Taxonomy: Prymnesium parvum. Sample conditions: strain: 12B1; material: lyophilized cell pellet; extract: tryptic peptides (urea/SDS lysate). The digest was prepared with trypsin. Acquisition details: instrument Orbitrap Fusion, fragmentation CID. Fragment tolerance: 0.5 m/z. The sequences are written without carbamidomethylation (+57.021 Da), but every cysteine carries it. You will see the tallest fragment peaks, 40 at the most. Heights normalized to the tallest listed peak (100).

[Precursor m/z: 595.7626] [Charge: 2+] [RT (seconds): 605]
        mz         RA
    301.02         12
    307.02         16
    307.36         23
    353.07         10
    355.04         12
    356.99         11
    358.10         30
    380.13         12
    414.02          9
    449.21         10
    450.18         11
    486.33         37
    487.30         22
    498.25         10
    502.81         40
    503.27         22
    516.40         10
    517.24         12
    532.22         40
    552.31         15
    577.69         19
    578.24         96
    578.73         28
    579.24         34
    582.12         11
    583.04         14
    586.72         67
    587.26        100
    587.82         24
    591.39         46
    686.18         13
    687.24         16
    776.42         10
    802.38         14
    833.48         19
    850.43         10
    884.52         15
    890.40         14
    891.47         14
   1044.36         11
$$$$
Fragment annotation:
y2 +CK: 307.36
y5 +GNL: 591.39
y7 +GQ: 776.42
y8 +G: 833.48
y9 +G: 890.40
y10++ +N: 502.81
b3 +GEN: 301.02
b4 +G: 358.10
b10: 884.52
b11 +C: 1044.36
y4-H2O: 516.40
y4-NH3: 517.24
parent-H2O++: 587.26
Best match: GENGGGQGNLCK - 0.99
Mods: only the fixed ones; Monoisotopic mass: 1189.5146 Da; Error: -3.3 ppm; Matched intensity: 36%; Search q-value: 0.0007; Source protein: SSD domain-containing protein (AB1Y20_002357, A0AB34J942); Location: 109-120; Observed mass: 1189.511 Da; Order taken from the database: G1-E2, G6-Q7, G8-L10